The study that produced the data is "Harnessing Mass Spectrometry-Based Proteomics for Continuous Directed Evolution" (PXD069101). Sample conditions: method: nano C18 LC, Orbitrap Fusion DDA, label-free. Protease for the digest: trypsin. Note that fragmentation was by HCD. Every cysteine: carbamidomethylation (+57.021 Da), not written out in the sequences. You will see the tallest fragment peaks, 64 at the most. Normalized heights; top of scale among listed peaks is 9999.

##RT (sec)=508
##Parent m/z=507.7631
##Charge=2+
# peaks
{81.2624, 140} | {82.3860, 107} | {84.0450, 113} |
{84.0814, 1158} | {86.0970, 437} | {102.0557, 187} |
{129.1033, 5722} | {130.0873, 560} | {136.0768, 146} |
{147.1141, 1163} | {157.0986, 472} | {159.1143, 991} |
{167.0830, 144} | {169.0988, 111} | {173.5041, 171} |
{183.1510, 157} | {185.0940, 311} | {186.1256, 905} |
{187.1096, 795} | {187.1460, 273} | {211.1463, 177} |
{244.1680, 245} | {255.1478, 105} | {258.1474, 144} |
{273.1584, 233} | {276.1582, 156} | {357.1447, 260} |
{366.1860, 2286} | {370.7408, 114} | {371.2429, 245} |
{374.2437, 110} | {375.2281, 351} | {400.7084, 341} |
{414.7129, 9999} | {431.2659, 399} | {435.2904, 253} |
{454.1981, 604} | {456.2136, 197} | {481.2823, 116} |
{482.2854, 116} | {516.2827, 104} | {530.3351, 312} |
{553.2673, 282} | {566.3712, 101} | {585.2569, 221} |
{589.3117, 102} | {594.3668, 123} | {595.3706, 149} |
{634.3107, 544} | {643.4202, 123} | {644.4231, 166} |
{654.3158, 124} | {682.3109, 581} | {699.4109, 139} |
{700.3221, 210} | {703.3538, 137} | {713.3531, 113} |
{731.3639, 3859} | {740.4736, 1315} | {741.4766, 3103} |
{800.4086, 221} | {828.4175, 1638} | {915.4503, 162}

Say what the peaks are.
immonium E-H2O 84.05
immonium K-NH3 84.08
immonium E 102.06
y(1)-H2O 129.10
y(1)-NH3 130.09
y(1) 147.11
int(SP-CO) 157.10
a(2) 159.11
int(SP-H2O) 167.08
b(2)-H2O 169.10
int(SP) 185.09
b(2) 187.11
y(2)-H2O 258.15
y(2) 276.16
int(PGSD) 357.14
y(7)++ 366.19
y(3) 375.23
y(8)++ 414.71
int(PPGSD) 454.20
int(PGSDV) 456.21
int(PPGSDV) 553.27
int(PGSDVE) 585.26
y(6) 634.31
y(7)-H2O 713.35
y(7) 731.36
y(8) 828.42
y(9) 915.45

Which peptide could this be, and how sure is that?
VSPPGSDVEK
Estimated probability: 99%
Likely also present: SGKPLVGGGIK/2 at m/z 506.82, with b(3) 273.16, y(4) 374.24, y(5) 431.27, y(6) 530.34, y(7) 643.42, y(8) 740.47